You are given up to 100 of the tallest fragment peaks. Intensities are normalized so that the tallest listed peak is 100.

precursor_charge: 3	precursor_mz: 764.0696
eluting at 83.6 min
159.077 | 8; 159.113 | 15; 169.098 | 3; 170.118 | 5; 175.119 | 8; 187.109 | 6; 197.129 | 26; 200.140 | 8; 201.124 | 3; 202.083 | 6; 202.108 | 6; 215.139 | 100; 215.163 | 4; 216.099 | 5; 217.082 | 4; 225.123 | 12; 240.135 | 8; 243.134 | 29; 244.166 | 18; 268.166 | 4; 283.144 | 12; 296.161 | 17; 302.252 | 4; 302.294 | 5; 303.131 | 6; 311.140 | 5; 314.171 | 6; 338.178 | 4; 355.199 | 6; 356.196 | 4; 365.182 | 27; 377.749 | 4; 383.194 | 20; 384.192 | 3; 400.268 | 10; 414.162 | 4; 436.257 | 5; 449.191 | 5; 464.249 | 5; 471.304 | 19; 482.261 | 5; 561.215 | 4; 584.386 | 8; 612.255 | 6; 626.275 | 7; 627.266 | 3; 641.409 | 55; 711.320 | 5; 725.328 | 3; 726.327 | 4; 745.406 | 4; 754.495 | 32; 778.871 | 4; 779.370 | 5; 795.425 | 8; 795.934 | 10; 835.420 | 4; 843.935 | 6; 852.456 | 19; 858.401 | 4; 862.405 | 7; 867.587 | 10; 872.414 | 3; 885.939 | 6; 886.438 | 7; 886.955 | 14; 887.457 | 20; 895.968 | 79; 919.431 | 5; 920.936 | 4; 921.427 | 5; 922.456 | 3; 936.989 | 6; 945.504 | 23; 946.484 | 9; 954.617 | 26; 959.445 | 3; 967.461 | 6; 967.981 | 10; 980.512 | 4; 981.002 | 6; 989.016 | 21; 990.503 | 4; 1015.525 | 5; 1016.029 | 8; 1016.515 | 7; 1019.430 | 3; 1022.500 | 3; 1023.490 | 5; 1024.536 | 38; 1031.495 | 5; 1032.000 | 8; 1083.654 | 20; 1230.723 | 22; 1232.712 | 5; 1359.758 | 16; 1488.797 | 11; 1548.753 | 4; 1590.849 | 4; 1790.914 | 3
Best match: EIASVSNTEEFESLLGLARPK
Reliability: confident
Elemental formula: C100H164N26O35; Calculated mass: 2289.1852 Da; Error: +0.8 ppm; Bonds covered: 18 of 20; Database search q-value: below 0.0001; Residues the ladder does not order: E1-I2, P20-K21
Explained peaks:
int(AS): 159.077
int(SV-CO): 159.113
int(SV-H2O): 169.098
int(SV): 187.109
int(SL): 201.124
int(SN): 202.083
a2: 215.139
int(NT): 216.099
int(ES): 217.082
b2-H2O: 225.123
b2: 243.134
y2: 244.166
b3-H2O: 296.161
int(SNT): 303.131
b3: 314.171
y7^2: 377.749
b4-H2O: 383.194
y3: 400.268
y4: 471.304
b5-H2O: 482.261
y5: 584.386
y6: 641.409
y7: 754.495
y14^2: 795.425
y14^2+i: 795.934
y15-NH3^2: 843.935
y15^2: 852.456
y8: 867.587
y16-H2O^2: 886.955
y16-NH3^2: 887.457
y16^2: 895.968
y17-NH3^2: 936.989
y17^2: 945.504
y9: 954.617
y18-NH3^2: 980.512
y18^2: 989.016
y19-NH3^2: 1016.029
y19^2: 1024.536
y10: 1083.654
y11: 1230.723
y12: 1359.758
y13: 1488.797
y16: 1790.914

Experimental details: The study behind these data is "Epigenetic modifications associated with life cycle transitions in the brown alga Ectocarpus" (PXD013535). Taxonomy: Ectocarpus siliculosus. The study surveys histone post-translational modifications in the brown alga Ectocarpus by mass spectrometry of gel-purified histones. It combines this census with ChIP-seq and RNA-seq of sporophyte and gametophyte generations to relate histone marks to generation-biased gene expression. The deposited runs are identification runs. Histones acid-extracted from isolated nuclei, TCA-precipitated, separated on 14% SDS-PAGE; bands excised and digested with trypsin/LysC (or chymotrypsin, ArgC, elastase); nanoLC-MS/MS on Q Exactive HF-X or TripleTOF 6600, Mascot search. Recorded for this sample: strain: Ec32; material: histones from isolated nuclei; extract: acid-extracted histones, SDS-PAGE gel band, protease digest. Protease: trypsin. Fragmentation was carried out by HCD, with Q Exactive HF-X as the instrument.